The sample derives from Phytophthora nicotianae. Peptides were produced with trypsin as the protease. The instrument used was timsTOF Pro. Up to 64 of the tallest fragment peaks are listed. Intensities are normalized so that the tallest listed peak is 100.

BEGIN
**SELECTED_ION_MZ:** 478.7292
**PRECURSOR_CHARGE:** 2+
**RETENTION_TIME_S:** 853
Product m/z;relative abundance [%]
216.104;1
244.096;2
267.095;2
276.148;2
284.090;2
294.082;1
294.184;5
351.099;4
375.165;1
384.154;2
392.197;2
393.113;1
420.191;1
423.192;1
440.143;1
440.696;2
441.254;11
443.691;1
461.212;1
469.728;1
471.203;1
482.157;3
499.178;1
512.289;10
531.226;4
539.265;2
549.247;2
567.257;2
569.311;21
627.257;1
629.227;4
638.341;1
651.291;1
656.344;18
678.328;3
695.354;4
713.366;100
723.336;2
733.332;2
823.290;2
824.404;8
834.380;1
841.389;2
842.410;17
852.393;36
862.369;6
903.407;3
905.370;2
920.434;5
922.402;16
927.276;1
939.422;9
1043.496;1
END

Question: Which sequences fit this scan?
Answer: NEGSGAFFK [0.99]

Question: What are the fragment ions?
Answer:
244.096,b2
284.090,b3-NH3
294.184,y2
441.254,y3
469.728,parent-H2O^2
499.178,b6-NH3
512.289,y4
569.311,y5
638.341,y6-H2O
656.344,y6
695.354,y7-H2O
713.366,y7
824.404,y8-H2O
842.410,y8